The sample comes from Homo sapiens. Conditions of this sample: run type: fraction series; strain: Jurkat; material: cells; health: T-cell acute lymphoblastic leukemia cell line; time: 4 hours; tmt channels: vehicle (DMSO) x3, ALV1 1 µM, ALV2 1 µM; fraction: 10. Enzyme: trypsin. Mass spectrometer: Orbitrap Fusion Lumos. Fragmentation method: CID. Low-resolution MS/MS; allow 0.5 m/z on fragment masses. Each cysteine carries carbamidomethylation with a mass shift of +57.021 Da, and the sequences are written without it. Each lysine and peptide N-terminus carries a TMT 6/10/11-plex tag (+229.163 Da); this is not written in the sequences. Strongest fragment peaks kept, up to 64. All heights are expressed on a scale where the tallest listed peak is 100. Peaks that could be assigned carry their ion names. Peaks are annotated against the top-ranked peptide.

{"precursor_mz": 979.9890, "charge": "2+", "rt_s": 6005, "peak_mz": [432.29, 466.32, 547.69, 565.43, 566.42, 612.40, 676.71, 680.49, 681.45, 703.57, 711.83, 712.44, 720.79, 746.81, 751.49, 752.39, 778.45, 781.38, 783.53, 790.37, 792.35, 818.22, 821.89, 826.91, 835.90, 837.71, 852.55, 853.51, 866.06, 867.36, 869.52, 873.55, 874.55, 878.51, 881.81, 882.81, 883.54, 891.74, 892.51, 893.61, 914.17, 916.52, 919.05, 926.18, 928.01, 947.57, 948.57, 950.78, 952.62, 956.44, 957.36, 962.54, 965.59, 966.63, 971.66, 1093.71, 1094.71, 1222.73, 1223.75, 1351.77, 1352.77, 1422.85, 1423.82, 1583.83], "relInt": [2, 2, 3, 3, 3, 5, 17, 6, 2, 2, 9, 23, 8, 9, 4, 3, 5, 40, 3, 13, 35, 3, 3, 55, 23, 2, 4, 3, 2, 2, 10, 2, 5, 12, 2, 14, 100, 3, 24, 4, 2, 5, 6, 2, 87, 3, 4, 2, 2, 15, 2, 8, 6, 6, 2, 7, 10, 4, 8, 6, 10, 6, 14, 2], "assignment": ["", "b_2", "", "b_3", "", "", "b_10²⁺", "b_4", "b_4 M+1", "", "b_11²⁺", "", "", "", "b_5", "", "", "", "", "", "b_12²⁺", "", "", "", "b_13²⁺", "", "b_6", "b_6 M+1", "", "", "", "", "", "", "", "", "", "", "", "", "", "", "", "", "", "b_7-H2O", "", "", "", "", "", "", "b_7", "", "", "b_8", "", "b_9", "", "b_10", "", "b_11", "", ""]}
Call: HVVDATLQEEACSLAS, very high, 99%
Modified residues: only the fixed ones
Molecular formula: C79[13C]4H136N21[15N]O30S
Theoretical neutral mass: 1957.9618 Da
Precursor error: +0.8 ppm
Bonds covered: 12 of 15
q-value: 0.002
Organism: Homo sapiens
Precursor neutral mass: 1957.963 Da